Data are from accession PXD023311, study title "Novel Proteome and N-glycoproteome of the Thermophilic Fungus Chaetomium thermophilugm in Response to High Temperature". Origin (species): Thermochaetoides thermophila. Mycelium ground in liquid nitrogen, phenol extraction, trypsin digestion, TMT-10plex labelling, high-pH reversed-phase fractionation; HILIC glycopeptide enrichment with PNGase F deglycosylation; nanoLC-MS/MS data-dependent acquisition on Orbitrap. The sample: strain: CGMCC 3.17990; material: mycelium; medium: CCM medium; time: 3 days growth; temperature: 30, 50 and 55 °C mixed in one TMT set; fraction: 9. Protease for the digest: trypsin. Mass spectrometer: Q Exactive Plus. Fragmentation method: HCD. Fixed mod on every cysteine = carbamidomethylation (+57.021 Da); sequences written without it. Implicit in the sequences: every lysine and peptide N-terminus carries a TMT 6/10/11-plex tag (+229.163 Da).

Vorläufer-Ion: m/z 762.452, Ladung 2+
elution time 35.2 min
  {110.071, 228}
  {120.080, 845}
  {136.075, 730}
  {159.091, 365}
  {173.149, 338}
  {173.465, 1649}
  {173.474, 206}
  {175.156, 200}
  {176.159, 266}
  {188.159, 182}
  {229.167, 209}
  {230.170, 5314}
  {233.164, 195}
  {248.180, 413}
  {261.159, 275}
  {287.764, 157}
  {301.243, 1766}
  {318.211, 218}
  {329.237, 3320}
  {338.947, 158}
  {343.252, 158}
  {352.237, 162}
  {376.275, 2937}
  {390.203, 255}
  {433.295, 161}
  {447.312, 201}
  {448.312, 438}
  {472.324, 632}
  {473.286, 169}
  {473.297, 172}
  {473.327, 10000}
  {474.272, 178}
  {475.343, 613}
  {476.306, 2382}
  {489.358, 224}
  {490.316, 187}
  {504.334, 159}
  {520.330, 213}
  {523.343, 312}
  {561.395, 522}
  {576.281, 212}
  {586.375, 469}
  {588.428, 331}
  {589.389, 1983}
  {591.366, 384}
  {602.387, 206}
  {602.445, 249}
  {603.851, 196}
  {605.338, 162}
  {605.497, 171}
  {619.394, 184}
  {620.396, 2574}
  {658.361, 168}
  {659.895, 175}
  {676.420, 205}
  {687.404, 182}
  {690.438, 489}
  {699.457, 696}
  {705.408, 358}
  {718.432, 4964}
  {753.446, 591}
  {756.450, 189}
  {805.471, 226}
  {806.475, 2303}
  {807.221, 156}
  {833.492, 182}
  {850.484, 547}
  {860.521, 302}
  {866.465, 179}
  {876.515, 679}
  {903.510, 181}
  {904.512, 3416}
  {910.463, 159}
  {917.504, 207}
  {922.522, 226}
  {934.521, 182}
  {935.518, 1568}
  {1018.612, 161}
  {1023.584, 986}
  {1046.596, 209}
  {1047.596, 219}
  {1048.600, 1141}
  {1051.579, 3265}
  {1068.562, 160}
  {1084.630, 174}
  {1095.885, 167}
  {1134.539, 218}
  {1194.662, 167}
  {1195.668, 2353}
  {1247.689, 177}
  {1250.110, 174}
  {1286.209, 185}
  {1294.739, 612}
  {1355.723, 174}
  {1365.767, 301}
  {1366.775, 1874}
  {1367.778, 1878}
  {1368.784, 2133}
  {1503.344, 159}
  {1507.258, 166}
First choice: VFLEWFPK - 0.99
Mods: only the fixed ones; Molecular formula: C72[13C]8H116N12[15N]2O15; Backbone bonds with an ion: 7 of 7; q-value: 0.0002; Protein match: Putative rho guanyl-nucleotide exchange factor (CTHT_0036870, G0S7M6); Precursor neutral mass: 1522.889 Da; Stretches of unproven order: none
Interpreted peaks: y1+ (376.275) | y2+ (473.327) | y3+ (620.396) | y4+ (806.475) | y5+ (935.518) | y6+ (1048.600) | y7+ (1195.668) | b1+ (329.237) | b2+ (476.306) | b3+ (589.389) | b4+ (718.432) | b5+ (904.512) | b6+ (1051.579) | y3-H2O+ (602.387) | y5-H2O+ (917.504) | a1+ (301.243) | a2+ (448.312) | a3+ (561.395) | a4+ (690.438) | a5+ (876.515) | a6+ (1023.584) | precursor-H2O++ (753.446) | int. FL-CO (233.164) | int. FL (261.159) | int. FLE (390.203) | int. FLEW (576.281) | immonium F (120.080) | immonium W (159.091) | intact tag (230.170)